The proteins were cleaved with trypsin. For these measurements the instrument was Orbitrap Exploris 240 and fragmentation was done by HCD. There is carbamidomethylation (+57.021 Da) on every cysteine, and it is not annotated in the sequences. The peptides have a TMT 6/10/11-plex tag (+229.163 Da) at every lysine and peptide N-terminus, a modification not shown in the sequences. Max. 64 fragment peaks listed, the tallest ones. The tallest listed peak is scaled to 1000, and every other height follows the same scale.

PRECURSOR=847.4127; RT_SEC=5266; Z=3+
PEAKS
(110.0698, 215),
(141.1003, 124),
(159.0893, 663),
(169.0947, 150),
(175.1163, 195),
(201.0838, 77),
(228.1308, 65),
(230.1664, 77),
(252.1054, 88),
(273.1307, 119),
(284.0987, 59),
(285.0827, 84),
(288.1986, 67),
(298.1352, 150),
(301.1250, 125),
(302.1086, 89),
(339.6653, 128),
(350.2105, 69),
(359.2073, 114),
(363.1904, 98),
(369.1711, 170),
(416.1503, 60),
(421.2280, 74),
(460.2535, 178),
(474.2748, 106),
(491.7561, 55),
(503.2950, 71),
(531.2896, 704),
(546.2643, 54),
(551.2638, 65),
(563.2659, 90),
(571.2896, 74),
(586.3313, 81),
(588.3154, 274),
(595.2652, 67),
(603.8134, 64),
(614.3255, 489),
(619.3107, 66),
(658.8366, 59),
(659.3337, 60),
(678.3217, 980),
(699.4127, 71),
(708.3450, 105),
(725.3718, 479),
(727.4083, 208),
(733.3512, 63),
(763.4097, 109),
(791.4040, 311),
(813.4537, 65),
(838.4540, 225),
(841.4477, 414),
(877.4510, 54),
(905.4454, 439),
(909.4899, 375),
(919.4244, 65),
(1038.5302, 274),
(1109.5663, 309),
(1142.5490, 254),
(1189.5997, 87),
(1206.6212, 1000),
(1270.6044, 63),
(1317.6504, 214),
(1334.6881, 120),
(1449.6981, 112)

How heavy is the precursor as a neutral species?
Applying (m/z − 1.00728) × 3 yields 2539.216 Da.

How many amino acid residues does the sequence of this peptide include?
Peptide length = 19 residues.

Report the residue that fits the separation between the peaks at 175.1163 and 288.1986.
It works out to 113.0823, which fits leucine or isoleucine (L/I) (residue mass 113.0841).

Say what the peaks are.
immonium H 110.0698 | internal PA-CO 141.1003 | immonium W 159.0893 | internal PA 169.0947 | y1 175.1163 | internal AE 201.0838 | internal IN 228.1308 | whole tag 230.1664 | internal HN 252.1054 | internal NW-CO 273.1307 | y2 288.1986 | internal PAE 298.1352 | internal NW 301.1250 | internal WD 302.1086 | b1 359.2073 | y5(2+) 363.1904 | internal PAEA 369.1711 | internal NWD 416.1503 | b2 460.2535 | y3 474.2748 | a3 503.2950 | b3 531.2896 | internal IHNW 551.2638 | y4-NH3 571.2896 | y4 588.3154 | y10(2+) 603.8134 | b4-CH4SO 614.3255 | internal PAEAIH 619.3107 | y11-H2O(2+) 658.8366 | y11-NH3(2+) 659.3337 | b4 678.3217 | y5-NH3 708.3450 | y5 725.3718 | b5-CH4SO 727.4083 | a5 763.4097 | b5 791.4040 | y6 838.4540 | b6-CH4SO 841.4477 | a6 877.4510 | b6 905.4454 | y7 909.4899 | y8 1038.5302 | y9 1109.5663 | b8-CH4SO 1142.5490 | y10-NH3 1189.5997 | y10 1206.6212 | prec(2+) 1270.6044 | y11-NH3 1317.6504 | y12 1449.6981

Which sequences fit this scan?
- ETAM(+15.99)INWDQPAEAIHNWIR	near certain

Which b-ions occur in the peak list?
b1, b2, b3, b4, b5 and b6.

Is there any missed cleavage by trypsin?
No.

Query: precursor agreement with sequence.
m/z calculated: 847.4233. Resulting error: -12.5 ppm.

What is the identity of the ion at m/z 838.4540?
The ion y6 accounts for m/z 838.4540: the last 6 residues (IHNWIR), charge 1+.